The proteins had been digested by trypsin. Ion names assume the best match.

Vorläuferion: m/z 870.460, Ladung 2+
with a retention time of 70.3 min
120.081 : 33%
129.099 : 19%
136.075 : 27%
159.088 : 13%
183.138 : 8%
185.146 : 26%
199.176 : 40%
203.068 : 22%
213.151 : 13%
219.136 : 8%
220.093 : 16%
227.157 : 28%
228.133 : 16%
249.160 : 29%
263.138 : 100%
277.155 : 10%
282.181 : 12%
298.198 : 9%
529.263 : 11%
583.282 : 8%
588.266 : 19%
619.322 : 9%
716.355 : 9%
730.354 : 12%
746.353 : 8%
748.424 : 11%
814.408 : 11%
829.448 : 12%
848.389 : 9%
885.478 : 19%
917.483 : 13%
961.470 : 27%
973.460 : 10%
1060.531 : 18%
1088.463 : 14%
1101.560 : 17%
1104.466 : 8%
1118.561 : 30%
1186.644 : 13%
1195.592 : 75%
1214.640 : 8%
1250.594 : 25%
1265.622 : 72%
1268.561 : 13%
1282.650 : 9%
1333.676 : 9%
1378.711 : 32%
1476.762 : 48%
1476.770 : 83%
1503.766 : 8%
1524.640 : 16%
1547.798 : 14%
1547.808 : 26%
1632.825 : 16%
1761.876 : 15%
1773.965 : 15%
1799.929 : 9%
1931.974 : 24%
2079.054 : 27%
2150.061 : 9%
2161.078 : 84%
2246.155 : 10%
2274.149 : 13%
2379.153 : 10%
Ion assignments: 120.081 imm(F), 228.133 b2, 263.138 y2, 619.322 int. PIHVDG, 917.483 b9, 1118.561 b12, 1265.622 b13, 1378.711 b14
Peptide call: NIPIHVDGASGGFIVPF, 0.80
Precursor neutral mass: 1738.905 Da